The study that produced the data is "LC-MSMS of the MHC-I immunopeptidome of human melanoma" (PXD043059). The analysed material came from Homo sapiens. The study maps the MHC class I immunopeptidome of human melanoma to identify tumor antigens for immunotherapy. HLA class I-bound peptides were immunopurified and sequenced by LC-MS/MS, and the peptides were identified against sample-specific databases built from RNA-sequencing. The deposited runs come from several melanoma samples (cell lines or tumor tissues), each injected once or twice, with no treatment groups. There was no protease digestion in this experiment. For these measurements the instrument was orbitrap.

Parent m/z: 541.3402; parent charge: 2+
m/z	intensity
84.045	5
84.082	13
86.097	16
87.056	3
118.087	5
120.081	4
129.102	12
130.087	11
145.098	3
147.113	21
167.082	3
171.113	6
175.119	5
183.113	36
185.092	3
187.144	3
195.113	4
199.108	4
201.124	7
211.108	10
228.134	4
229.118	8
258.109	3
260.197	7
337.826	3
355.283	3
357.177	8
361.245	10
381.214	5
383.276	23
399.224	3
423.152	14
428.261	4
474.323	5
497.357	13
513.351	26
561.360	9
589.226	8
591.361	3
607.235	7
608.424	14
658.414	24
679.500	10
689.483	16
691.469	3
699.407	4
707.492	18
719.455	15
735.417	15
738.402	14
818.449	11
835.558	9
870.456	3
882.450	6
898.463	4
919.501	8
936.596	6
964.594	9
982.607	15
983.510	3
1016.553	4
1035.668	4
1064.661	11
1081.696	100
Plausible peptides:
* RLLPKVQEV | very strong, 99%
Modified residues: none
Formula: C49H88N14O13
Precursor mass error: +0.3 ppm
Cleavages seen: 5 of 8
Protein: Suppressor APC domain-containing protein 2 (SAPCD2, Q86UD0)
Location: 290-298
Organism: Homo sapiens
Fragment ions:
84.045	5	immonium E-H2O
84.082	13	immonium K-NH3
86.097	16	immonium L/I
87.056	3	?
118.087	5	y1
120.081	4	?
129.102	12	?
130.087	11	?
145.098	3	?
147.113	21	?
167.082	3	?
171.113	6	?
175.119	5	?
183.113	36	?
185.092	3	?
187.144	3	?
195.113	4	?
199.108	4	?
201.124	7	?
211.108	10	?
228.134	4	?
229.118	8	y2-H2O
258.109	3	?
260.197	7	?
337.826	3	?
355.283	3	a3
357.177	8	y3-H2O
361.245	10	?
381.214	5	?
383.276	23	b3
399.224	3	?
423.152	14	?
428.261	4	?
474.323	5	?
497.357	13	?
513.351	26	?
561.360	9	?
589.226	8	?
591.361	3	?
607.235	7	?
608.424	14	b5
658.414	24	?
679.500	10	a6
689.483	16	b6-H2O
691.469	3	?
699.407	4	y6
707.492	18	b6
719.455	15	?
735.417	15	?
738.402	14	?
818.449	11	?
835.558	9	b7
870.456	3	?
882.450	6	?
898.463	4	?
919.501	8	?
936.596	6	a8
964.594	9	b8
982.607	15	?
983.510	3	?
1016.553	4	?
1035.668	4	?
1064.661	11	?
1081.696	100	?